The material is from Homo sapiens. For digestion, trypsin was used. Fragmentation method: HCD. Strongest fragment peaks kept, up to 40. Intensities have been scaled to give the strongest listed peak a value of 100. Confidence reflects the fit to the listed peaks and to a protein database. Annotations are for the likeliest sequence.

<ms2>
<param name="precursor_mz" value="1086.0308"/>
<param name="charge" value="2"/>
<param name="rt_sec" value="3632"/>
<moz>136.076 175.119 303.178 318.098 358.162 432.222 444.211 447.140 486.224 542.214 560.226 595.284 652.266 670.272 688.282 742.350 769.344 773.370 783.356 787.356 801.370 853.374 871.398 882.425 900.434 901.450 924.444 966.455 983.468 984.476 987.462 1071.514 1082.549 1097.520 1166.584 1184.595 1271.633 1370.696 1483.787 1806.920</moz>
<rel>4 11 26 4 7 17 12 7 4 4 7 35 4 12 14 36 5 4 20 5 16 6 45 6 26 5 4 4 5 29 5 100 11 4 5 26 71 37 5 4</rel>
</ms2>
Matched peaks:
136.076  immonium Y
175.119  y1
303.178  y3
358.162  int DEI
432.222  y4
444.211  b5
447.140  int SDDE
595.284  y5
670.272  b7-18
688.282  b7
742.350  y6
773.370  a8
783.356  b8-18
801.370  b8
853.374  y7-18
871.398  y7
882.425  b9-18
900.434  b9
984.476  y8
987.462  b10
1071.514  y9
1082.549  b11-18
1166.584  y10-18
1184.595  y10
1271.633  y11
1370.696  y12
1483.787  y13
Top candidate: GALSDDEIVSLSIEFYEGAR
Chance of being right: 0.99
Modified residues: none | Chemical formula: C95H147N23O35 | Backbone bonds with an ion: 13 of 19 | Source protein: Polycomb group RING finger protein 2 (PCGF2, P35227)